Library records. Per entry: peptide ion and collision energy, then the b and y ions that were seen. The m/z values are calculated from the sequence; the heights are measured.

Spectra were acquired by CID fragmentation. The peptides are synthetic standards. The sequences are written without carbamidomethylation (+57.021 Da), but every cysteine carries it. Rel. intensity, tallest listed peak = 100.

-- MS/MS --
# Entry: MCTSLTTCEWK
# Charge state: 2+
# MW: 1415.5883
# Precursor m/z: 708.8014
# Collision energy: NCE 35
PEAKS
292.078: 23 b_2
333.192: 10 y_2
393.126: 13 b_3
462.235: 14 y_3
469.226: 1 y_7 2+
480.158: 3 b_4
563.266: 3 y_9 2+
593.242: 11 b_5
622.265: 19 y_4
643.281: 20 y_10 2+
694.290: 7 b_6
723.313: 30 y_5
795.338: 2 b_7
824.361: 80 y_6
937.445: 25 y_7
955.368: 2 b_8
1024.477: 46 y_8
1084.411: 6 b_9
1125.525: 100 y_9
1270.490: 8 b_10
1285.555: 5 y_10

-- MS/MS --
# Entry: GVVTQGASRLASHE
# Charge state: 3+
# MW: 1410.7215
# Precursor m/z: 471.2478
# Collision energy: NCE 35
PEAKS
143.063: 1 y_2 2+
148.060: 1 y_1
157.097: 7 b_2
222.098: 1 y_4 2+
256.166: 7 b_3
278.640: 1 y_5 2+
285.119: 1 y_2
357.213: 8 b_4
372.151: 9 y_3
400.206: 7 y_7 2+
428.735: 21 b_9 2+
435.725: 3 y_8 2+
443.188: 12 y_4
464.236: 8 y_9 2+
485.272: 10 b_5
485.277: 10 b_10 2+
520.796: 16 b_11 2+
528.265: 12 y_10 2+
542.293: 1 b_6
556.273: 9 y_5
564.312: 1 b_12 2+
578.789: 55 y_11 2+
613.330: 2 b_7
628.323: 100 y_12 2+
632.841: 7 b_13 2+
700.362: 1 b_8
712.374: 1 y_6
799.406: 1 y_7
856.464: 1 b_9
870.443: 1 y_8
927.464: 1 y_9
1127.617: 1 b_12

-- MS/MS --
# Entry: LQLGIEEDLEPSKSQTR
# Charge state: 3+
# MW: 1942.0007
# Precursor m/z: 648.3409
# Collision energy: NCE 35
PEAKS
242.150: 9 b_2
276.167: 1 y_2
310.180: 1 y_5 2+
355.234: 4 b_3
402.222: 2 y_7 2+
404.225: 1 y_3
412.255: 1 b_4
466.743: 1 y_8 2+
491.257: 1 y_4
523.285: 2 y_9 2+
525.340: 2 b_5
580.799: 1 y_10 2+
619.352: 1 y_5
654.382: 1 b_6
706.384: 1 y_6
709.842: 13 y_12 2+
766.384: 4 y_13 2+
770.399: 1 b_14 2+
783.425: 1 b_7
794.894: 40 y_14 2+
803.437: 1 y_7
834.428: 1 b_15 2+
851.436: 100 y_15 2+
898.452: 1 b_8
915.466: 2 y_16 2+
932.480: 1 y_8
1011.536: 1 b_9
1045.564: 1 y_9
1140.578: 1 b_10
1160.591: 1 y_10
1289.633: 1 y_11

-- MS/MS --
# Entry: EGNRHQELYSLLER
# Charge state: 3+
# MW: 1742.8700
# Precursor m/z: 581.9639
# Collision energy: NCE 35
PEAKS
175.119: 5 y_1
229.111: 1 b_4 2+
297.641: 13 b_5 2+
304.162: 7 y_2
309.184: 1 y_5 2+
361.670: 26 b_6 2+
390.716: 3 y_6 2+
417.246: 97 y_3
426.191: 67 b_7 2+
447.258: 2 y_7 2+
457.215: 6 b_4
482.733: 100 b_8 2+
530.330: 33 y_4
564.265: 78 b_9 2+
594.274: 27 b_5
607.781: 14 b_10 2+
617.362: 82 y_5
644.338: 12 y_10 2+
664.323: 13 b_11 2+
720.865: 13 b_12 2+
722.333: 9 b_6
722.389: 9 y_11 2+
779.410: 4 y_12 2+
780.425: 97 y_6
785.386: 19 b_13 2+
807.921: 9 y_13 2+
851.375: 3 b_7
893.509: 41 y_7
964.460: 4 b_8
1022.552: 15 y_8
1127.523: 1 b_9
1150.610: 2 y_9

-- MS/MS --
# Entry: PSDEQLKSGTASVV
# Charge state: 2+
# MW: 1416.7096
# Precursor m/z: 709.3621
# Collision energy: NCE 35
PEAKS
217.155: 2 y_2
300.119: 15 b_3
304.187: 2 y_3
375.224: 2 y_4
429.162: 22 b_4
431.256: 1 y_9 2+
443.219: 1 b_8 2+
476.271: 2 y_5
495.285: 1 y_10 2+
522.254: 4 b_10 2+
533.293: 6 y_6
557.220: 39 b_5
559.806: 1 y_11 2+
601.288: 26 b_12 2+
617.320: 2 y_12 2+
620.325: 21 y_7
650.823: 56 b_13 2+
660.836: 2 y_13 2+
670.304: 100 b_6
748.420: 48 y_8
798.399: 47 b_7
861.504: 28 y_9
885.431: 11 b_8
942.453: 7 b_9
989.563: 12 y_10
1043.500: 12 b_10
1114.537: 24 b_11
1118.605: 8 y_11
1201.570: 14 b_12
1233.632: 8 y_12
1300.638: 2 b_13
1320.664: 4 y_13